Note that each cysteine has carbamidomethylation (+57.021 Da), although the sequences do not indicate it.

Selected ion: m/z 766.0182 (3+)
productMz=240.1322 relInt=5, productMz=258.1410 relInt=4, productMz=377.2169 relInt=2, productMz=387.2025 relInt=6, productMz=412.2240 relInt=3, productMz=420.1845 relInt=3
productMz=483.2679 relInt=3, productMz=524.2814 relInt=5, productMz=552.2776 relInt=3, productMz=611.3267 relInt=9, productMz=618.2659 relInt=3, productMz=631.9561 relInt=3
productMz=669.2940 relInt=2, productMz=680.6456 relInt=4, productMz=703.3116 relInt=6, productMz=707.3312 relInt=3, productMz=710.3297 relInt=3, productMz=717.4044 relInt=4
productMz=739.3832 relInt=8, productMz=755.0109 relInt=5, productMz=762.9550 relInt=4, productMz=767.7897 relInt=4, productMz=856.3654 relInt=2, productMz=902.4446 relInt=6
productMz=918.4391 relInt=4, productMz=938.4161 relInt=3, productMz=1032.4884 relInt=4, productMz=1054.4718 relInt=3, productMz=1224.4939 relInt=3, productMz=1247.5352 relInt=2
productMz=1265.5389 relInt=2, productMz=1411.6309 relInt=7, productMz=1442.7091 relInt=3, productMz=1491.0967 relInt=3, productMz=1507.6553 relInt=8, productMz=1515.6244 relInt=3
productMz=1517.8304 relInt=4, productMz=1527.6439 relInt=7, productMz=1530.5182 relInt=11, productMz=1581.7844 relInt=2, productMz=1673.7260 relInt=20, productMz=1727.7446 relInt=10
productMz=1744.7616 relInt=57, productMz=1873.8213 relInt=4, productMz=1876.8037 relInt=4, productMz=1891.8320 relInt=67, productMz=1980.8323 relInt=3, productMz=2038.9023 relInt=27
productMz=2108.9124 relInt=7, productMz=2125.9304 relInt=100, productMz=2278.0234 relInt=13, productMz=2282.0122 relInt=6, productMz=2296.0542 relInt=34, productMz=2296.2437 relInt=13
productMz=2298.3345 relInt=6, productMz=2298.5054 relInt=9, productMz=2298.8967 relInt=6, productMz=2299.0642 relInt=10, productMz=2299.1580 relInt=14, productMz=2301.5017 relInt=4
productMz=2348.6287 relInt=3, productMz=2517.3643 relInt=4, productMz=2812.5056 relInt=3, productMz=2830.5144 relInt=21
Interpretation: GLSFFAFDHNEEYQQAQHK
Reliability: firm
PTMs: none; Precursor mass error: -0.8 ppm; Explained intensity: 58%; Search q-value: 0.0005; Species: Mus musculus
Fragment ions: 240.13 [b(3)-H2O]; 258.14 [b(3)]; 387.20 [b(4)-H2O]; 420.18 [int YQQ]; 483.27 [y(4)]; 524.28 [a(5)]; 552.28 [b(5)]; 611.33 [y(5)]; 739.38 [y(6)]; 902.44 [y(7)]; 1054.47 [y(17)-H2O^2]; 1247.54 [b(11)-H2O]; 1411.63 [y(11)]; 1673.73 [y(13)]; 1727.74 [y(14)-NH3]; 1744.76 [y(14)]; 1873.82 [y(15)-H2O]; 1891.83 [y(15)]; 2038.90 [y(16)]; 2108.91 [y(17)-NH3]; 2125.93 [y(17)]

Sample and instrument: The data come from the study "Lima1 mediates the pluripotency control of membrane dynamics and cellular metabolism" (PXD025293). The sample analysed here came from Mus musculus. The sample: treatment: proximity-dependent biotinylation of Lima1 interactors; extract: anti-biotin antibody enrichment of biotinylated peptides. The protease here was trypsin. MS instrument: timsTOF Pro. Fragment peaks have been charge-reduced to 1+ wherever their charge could be determined.